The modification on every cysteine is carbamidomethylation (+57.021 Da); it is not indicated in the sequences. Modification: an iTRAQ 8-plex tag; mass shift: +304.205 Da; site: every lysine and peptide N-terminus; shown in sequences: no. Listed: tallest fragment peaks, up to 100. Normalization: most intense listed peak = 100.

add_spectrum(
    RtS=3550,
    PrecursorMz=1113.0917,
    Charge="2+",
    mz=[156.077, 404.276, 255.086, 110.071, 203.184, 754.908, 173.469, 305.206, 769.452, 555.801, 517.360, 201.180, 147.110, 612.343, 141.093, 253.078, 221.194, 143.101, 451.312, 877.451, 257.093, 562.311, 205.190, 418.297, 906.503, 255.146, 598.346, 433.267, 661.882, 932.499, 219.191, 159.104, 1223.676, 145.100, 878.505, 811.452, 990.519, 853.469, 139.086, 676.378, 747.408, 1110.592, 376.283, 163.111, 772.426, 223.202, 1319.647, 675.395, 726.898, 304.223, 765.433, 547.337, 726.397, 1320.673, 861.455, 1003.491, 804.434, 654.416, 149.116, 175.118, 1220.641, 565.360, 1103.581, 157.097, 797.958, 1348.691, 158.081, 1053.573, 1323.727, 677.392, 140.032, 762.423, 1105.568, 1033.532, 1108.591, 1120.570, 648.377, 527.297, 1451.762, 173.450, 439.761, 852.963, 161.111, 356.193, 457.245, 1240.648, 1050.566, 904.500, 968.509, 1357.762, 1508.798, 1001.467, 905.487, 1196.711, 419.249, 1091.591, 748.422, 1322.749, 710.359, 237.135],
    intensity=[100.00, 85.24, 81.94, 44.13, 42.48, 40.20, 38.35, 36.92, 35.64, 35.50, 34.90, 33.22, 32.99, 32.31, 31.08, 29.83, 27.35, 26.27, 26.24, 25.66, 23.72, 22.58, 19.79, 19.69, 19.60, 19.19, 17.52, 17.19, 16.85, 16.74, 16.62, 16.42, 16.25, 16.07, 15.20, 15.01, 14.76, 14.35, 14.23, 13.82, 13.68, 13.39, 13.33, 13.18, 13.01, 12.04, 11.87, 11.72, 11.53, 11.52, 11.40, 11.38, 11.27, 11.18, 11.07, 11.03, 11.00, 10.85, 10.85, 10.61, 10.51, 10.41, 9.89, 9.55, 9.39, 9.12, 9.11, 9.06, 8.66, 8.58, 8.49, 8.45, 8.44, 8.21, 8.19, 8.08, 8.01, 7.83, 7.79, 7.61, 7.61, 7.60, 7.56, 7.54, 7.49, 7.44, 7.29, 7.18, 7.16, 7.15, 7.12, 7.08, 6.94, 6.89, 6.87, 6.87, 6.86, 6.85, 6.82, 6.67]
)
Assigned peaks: 156.077 y1, 255.146 y2, 356.193 y3, 457.245 y4, 1319.647 y12, 404.276 b1, 517.360 b2, 654.416 b3, 769.452 b4, 906.503 b5, 1053.573 b6, 1110.592 b7, 1223.676 b8, 612.343 b8 2+, 1322.749 b9, 661.882 b9 2+, 726.397 b10 2+, 1508.798 b11, 754.908 b11 2+, 811.452 b12 2+, 237.135 y2-H2O, 1108.591 y11-CH4SO, 376.283 a1, 878.505 a5, 110.071 imm(H), 726.898 b10 2+ iso1
Potential peptides: {"VIHDHFGIVEGLM(ox)TTVH": "99%"}
Modified residues: oxidation on M13
Error: +3.2 ppm
Intensity explained: 34%
Cleavages seen: 16 of 16
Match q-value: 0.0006
Neutral mass: 2224.169 Da
Peptide ends: one end was not made by the enzyme

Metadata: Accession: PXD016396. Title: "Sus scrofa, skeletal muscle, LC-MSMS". The sample analysed here came from Sus scrofa domesticus. Enzymatic digestion was performed using trypsin. Tandem mass spectra were obtained on Orbitrap Fusion by means of HCD fragmentation.